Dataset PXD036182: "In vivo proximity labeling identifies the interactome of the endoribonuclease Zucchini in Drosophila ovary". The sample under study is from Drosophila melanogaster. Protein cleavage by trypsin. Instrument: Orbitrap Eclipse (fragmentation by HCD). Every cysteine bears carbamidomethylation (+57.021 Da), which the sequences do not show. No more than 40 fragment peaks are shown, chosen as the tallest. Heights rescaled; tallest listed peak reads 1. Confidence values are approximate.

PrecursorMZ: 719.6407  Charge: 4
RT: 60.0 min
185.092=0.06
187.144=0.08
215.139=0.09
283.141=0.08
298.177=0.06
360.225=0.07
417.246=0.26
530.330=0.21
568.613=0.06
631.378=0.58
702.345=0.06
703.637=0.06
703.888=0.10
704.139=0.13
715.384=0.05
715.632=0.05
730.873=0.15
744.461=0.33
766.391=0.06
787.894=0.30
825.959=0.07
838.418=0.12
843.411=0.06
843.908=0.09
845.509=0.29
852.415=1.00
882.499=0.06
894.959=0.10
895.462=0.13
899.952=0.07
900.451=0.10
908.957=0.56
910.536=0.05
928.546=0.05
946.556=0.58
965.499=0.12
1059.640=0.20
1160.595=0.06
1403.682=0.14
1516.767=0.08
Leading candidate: GDKPTTIVREFTDNELITTLTIGNVK
Probability: 90%
Lower-ranked matches: none in contention
PTMs: none; Formula: C126H211N33O43; Explained intensity: 80%; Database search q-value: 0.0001; Measured neutral mass: 2874.534 Da; Residues whose order the peaks leave open: G1-D13, N24-K26
Interpreted peaks:
185.092=0.06 "?"
187.144=0.08 "internal TI-CO"
215.139=0.09 "internal TI"
283.141=0.08 "b(3)-H2O"
298.177=0.06 "?"
360.225=0.07 "y(3)"
417.246=0.26 "y(4)"
530.330=0.21 "y(5)"
568.613=0.06 "b(15) 3+"
631.378=0.58 "y(6)"
702.345=0.06 "?"
703.637=0.06 "?"
703.888=0.10 "?"
704.139=0.13 "?"
715.384=0.05 "p-NH3 4+"
715.632=0.05 "p-NH3 4+ 13C"
730.873=0.15 "b(13) 2+"
744.461=0.33 "y(7)"
766.391=0.06 "?"
787.894=0.30 "b(14) 2+"
825.959=0.07 "?"
838.418=0.12 "?"
843.411=0.06 "b(15)-H2O 2+"
843.908=0.09 "b(15)-NH3 2+"
845.509=0.29 "y(8)"
852.415=1.00 "b(15) 2+"
882.499=0.06 "?"
894.959=0.10 "?"
895.462=0.13 "?"
899.952=0.07 "b(16)-H2O 2+"
900.451=0.10 "b(16)-NH3 2+"
908.957=0.56 "b(16) 2+"
910.536=0.05 "?"
928.546=0.05 "y(9)-H2O"
946.556=0.58 "y(9)"
965.499=0.12 "b(17) 2+"
1059.640=0.20 "y(10)"
1160.595=0.06 "?"
1403.682=0.14 "?"
1516.767=0.08 "?"